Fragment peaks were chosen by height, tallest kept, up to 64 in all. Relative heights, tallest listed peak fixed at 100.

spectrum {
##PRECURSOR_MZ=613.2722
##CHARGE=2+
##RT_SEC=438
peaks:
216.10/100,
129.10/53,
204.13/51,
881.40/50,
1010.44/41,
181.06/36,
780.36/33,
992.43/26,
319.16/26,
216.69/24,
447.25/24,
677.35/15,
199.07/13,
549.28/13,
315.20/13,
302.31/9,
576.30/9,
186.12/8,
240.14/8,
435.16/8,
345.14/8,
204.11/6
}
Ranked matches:
#1 SQETCTEKDGK - 99%
Mods: none | Explained intensity: 81% | Bond coverage: 8 of 10 | Protein match: Mucin-2 (Fcgbpl1, E9PVG8) | Organism: Mus musculus | Residues whose order the peaks leave open: S1-Q2, G10-K11
Peak annotations:
204.13 y2
319.16 y3
447.25 y4
576.30 y5
677.35 y6
780.36 y7
881.40 y8
1010.44 y9
216.10 b2
345.14 b3
129.10 y1-H2O
186.12 y2-H2O
992.43 y9-H2O
199.07 b2-NH3
435.16 internal ETCT

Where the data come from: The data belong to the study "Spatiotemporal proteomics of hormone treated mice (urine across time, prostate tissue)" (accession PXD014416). The origin of the sample is Mus musculus. Sample details: material: prostate; treatment: untreated; time: 8 weeks. Peptides were generated by digestion with trypsin. Recorded with HCD fragmentation (instrument: Q Exactive).